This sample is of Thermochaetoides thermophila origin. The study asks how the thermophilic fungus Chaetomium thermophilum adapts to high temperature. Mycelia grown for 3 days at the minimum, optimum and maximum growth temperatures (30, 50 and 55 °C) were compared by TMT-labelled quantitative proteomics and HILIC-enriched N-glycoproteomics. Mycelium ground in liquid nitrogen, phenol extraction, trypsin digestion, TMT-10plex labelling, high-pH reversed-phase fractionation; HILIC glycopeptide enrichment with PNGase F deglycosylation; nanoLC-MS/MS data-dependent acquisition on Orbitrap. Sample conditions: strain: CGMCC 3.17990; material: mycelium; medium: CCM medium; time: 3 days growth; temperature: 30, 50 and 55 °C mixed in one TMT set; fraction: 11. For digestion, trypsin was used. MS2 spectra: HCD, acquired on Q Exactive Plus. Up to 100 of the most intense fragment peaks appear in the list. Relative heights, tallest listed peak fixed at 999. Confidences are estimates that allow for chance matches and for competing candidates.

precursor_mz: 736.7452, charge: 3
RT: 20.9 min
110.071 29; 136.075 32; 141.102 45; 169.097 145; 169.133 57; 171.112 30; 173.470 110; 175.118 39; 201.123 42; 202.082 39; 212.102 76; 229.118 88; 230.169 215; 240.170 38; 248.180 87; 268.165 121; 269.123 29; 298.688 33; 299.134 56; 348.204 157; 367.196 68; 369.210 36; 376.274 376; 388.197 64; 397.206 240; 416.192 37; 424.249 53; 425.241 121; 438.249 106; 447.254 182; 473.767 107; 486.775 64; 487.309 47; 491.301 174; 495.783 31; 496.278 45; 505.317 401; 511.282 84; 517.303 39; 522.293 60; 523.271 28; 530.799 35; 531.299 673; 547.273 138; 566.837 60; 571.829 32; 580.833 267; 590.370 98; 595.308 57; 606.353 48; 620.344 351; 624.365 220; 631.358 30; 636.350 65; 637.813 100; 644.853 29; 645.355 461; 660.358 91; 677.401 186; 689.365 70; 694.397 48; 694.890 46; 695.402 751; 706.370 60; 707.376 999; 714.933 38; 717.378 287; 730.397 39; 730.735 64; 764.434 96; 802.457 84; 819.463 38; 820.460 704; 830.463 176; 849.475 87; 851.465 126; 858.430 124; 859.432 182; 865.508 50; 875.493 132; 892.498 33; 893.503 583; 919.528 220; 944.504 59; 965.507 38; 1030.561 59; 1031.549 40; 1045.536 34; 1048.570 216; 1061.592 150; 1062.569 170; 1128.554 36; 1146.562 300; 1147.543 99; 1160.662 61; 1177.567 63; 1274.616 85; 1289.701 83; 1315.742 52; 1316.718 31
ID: (tmt)-H(cam)SIAPTPAVEVLSDEK(tmt), high
PTMs: a TMT 6/10/11-plex tag on the N-terminus, carbamidomethylation on H1 and a TMT 6/10/11-plex tag on K16
Molecular formula: C92[13C]8H164N22[15N]2O31
Calculated monoisotopic mass: 2207.2203 Da
Matched intensity: 68%
Protein match: NAD-specific glutamate dehydrogenase (CTHT_0027020, G0S6V6)
Location: 504-519
Measured neutral mass: 2207.214 Da
Residues the ladder does not order: P5-T6
Fragment ions: 376.274 is y1, 505.317 is y2, 620.344 is y3, 707.376 is y4, 820.460 is y5, 919.528 is y6, 1048.570 is y7, 849.475 is y14^2, 424.249 is b1, 511.282 is b2, 624.365 is b3, 695.402 is b4, 348.204 is b4^2, 893.503 is b6, 447.254 is b6^2, 495.783 is b7^2, 1061.592 is b8, 531.299 is b8^2, 1160.662 is b9, 580.833 is b9^2, 1289.701 is b10, 645.355 is b10^2, 694.890 is b11^2, 487.309 is y2-H2O, 689.365 is y4-H2O, 1030.561 is y7-H2O, 1031.549 is y7-NH3, 606.353 is b3-H2O, 875.493 is b6-H2O, 438.249 is b6-H2O^2, 486.775 is b7-H2O^2, 522.293 is b8-H2O^2, 571.829 is b9-H2O^2, 636.350 is b10-H2O^2, 865.508 is a6, 730.735 is parent-H2O^3, 141.102 is int(AP-CO), 169.097 is int(AP), 171.112 is int(AV), 201.123 is int(SI), 229.118 is int(VE), 268.165 is int(PAV), 367.196 is int(APTP), 369.210 is int(SIAP), 397.206 is int(PAVE), 496.278 is int(PAVEV), 595.308 is int(PTPAVE), 110.071 is imm. H, 230.169 is tag ion